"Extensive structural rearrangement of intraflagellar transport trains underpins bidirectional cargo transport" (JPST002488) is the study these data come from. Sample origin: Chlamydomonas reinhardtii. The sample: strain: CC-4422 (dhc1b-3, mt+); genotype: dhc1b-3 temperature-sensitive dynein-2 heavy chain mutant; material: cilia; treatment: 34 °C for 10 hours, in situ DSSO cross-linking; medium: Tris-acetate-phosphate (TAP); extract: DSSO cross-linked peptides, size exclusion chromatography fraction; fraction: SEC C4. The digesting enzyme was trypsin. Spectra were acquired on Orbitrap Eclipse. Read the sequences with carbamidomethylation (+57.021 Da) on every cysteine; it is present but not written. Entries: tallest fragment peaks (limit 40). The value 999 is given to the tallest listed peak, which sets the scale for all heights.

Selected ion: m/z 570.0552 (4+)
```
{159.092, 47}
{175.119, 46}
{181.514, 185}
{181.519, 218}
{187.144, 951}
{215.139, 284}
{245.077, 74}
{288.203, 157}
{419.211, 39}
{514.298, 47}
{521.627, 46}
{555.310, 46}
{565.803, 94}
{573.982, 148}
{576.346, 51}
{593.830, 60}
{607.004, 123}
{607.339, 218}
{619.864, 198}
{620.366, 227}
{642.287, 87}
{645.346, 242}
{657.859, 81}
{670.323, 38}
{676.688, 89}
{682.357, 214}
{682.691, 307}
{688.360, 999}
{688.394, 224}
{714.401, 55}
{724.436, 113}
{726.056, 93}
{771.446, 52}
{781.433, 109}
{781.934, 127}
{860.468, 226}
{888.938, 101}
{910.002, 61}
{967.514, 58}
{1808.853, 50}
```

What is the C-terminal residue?
The residue is arginine (R).

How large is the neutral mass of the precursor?
Result 2276.192 Da; calc: (m/z − 1.00728) × 4.

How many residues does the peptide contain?
Length: 20 residues.

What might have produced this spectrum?
#1 TLEDVGTWHSTGRIPLPELR - 0.99

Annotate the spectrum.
{"imm W": 159.092, "y1": 175.119, "a2": 187.144, "b2": 215.139, "internal ED": 245.077, "y2": 288.203, "y4": 514.298, "parent-NH3++++": 565.803, "y15+++": 573.982, "y10++": 576.346, "y16+++": 607.004, "y16+++ iso1": 607.339, "y11++": 619.864, "y11++ iso1": 620.366, "y17+++": 645.346, "y18+++": 688.360, "y12++": 688.394, "y6": 724.436, "y19+++": 726.056, "y13++": 781.433, "y13++ iso1": 781.934, "y15++": 860.468, "y16++": 910.002, "y17++": 967.514}

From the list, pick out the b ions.
b2.